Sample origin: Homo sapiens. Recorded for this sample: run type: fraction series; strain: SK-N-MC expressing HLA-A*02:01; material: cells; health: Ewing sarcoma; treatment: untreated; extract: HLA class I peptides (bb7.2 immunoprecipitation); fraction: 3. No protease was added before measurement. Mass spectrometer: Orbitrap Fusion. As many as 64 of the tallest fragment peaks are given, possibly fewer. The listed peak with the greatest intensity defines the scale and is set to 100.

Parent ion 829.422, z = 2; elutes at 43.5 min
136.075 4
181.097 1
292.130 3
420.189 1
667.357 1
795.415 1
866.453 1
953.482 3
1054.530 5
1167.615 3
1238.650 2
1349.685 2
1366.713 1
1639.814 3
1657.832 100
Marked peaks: 667.357 y6, 795.415 y7, 866.453 y8, 953.482 y9, 1054.530 y10, 1167.615 y11, 1238.650 y12, 1366.713 y13, 292.130 b2, 420.189 b3, 1349.685 y13-NH3, 1657.832 precursor, 136.075 imm. Y
Suggested sequence: YQQALTSAQLQQHAA
Confidence: near certain, 99%
Chemical formula: C71H112N22O24 | Calculated monoisotopic mass: 1656.8220 Da | Share of listed intensity explained: 97% | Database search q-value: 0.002 | Source protein: Muscleblind-like protein 2 (MBNL2, Q5VZF2) | Position in protein: 301-315 | Observed mass: 1656.829 Da